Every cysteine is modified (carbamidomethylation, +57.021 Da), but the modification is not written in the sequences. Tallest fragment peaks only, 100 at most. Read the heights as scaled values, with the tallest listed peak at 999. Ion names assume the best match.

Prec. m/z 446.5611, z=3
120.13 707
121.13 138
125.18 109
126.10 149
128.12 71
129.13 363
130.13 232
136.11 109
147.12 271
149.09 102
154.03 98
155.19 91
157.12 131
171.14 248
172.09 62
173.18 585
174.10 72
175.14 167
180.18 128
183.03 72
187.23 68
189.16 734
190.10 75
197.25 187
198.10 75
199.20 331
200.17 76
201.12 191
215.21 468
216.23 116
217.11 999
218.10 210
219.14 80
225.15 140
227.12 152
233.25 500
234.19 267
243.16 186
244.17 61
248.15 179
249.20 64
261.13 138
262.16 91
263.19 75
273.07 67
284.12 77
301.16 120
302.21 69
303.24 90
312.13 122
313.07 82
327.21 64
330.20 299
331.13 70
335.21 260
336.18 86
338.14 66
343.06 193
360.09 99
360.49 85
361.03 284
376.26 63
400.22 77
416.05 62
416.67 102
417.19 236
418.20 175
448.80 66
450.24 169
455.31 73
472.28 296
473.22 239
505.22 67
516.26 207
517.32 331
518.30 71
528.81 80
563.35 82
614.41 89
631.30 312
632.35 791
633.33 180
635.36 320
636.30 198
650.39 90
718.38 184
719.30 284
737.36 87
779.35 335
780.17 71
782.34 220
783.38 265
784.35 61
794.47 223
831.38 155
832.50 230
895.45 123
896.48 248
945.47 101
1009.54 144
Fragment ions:
y_1 +K: 147.12
y_2 +T: 248.15
y_3 +S: 335.21
y_4 +H: 472.28
y_5 +Y: 635.36
y_6 +M[Oxidation]: 782.34
y_7 +L: 895.45
b_2 +LS: 201.12
b_3 +E: 330.20
y_1-H2O: 129.13
y_4-NH3: 455.31
a_2: 173.18
imm(Y): 136.11
Assignment: LSELLM[Oxidation]YHSTK
Probability correct: 90%
Mods: oxidation on M6; Chemical formula: C59H96N14O19S; Mass error: -6.1 ppm; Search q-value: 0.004; From protein: Histidine kinase/HSP90-like ATPase domain-containing protein (AB1Y20_015933, A0AB34K262); Position in protein: 449-459; Organism: Prymnesium parvum; Order taken from the database: L1-S2

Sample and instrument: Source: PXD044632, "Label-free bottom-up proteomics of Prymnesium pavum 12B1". This sample is of Prymnesium parvum origin. Sample conditions: strain: 12B1; material: lyophilized cell pellet; extract: tryptic peptides (urea/SDS lysate). Digestion: trypsin. MS instrument: Orbitrap Fusion | fragmentation: HCD. Fragments were measured at unit resolution, so match them within 0.5 m/z.